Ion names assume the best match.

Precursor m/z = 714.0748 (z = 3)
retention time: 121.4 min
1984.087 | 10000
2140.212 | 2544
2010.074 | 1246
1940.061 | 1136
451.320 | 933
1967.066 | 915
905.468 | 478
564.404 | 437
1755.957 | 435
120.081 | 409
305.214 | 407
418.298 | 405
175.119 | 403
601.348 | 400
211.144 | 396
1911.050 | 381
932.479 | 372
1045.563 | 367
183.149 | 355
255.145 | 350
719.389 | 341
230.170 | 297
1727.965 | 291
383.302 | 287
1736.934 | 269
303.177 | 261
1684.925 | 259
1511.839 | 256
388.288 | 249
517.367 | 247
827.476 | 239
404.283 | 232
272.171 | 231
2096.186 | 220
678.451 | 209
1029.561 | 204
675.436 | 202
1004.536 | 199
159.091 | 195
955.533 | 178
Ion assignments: y1 (175.119); y2 (272.171); y7 (827.476); y8 (955.533); y15 (1736.934); b1 (404.283); b4 (675.436); b11 (1511.839); b13 (1755.957); y2-NH3 (255.145); a13 (1727.965); parent (2140.212); Imm-F (120.081); cleaved tag (305.214)
Interpretation: [TMTpro]-VTLGVFIEQPTPFLPR, carrying a sodium ion in place of a proton (+21.982 Da) at an undetermined site
Confidence in the match: toss-up, 40%
Also possible: none of these (toss-up, 60%)

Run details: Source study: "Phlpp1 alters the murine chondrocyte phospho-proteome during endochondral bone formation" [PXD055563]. Sample from Mus musculus. The sample: material: chondrocytes; extract: total protein (unenriched); fraction: 07. Proteolysis: trypsin. Instrument = Orbitrap Fusion Lumos.